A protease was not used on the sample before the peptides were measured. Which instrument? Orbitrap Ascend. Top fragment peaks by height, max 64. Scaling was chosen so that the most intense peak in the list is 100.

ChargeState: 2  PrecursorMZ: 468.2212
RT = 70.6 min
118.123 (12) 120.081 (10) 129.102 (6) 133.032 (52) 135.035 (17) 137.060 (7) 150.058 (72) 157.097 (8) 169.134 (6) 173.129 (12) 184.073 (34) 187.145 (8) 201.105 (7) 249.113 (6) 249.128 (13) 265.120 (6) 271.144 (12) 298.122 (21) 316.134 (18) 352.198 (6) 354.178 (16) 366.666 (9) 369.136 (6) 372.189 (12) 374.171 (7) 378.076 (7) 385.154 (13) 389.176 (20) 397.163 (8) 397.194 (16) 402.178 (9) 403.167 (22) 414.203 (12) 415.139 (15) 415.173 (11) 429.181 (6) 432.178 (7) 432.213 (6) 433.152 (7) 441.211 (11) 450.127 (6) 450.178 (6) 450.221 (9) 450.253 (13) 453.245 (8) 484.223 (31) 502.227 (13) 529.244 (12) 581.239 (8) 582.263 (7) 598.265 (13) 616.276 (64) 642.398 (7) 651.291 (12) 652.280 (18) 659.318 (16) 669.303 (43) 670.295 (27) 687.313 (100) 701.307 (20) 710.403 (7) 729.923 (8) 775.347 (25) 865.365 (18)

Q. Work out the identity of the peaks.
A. 150.058 -> y1 +M, 249.128 -> y2 +V, 316.134 -> b3 +SPM, 403.167 -> b4 +S, 502.227 -> b5 +V, 616.276 -> b6 +N, 687.313 -> b7 +A, 298.122 -> b3-H2O, 385.154 -> b4-H2O, 484.223 -> b5-H2O, 598.265 -> b6-H2O, 669.303 -> b7-H2O, 670.295 -> b7-NH3, 157.097 -> a2, 659.318 -> a7, 372.189 -> internal-SVNA, 529.244 -> internal-PMSVN

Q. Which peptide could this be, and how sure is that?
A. {"SPMSVNAVM": 0.98}

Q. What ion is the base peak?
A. mz=687.313; ion=b7; description=the first 7 residues (SPMSVNA), charge 1+

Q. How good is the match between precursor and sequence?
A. Error +2.8 ppm vs. calculated m/z 468.2199.

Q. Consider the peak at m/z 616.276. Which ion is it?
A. The identity of the m/z 616.276 peak is b6: the first 6 residues (SPMSVN), charge 1+.

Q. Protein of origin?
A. T-complex protein 1 subunit delta (CCT4, P50991), residues 184 to 192.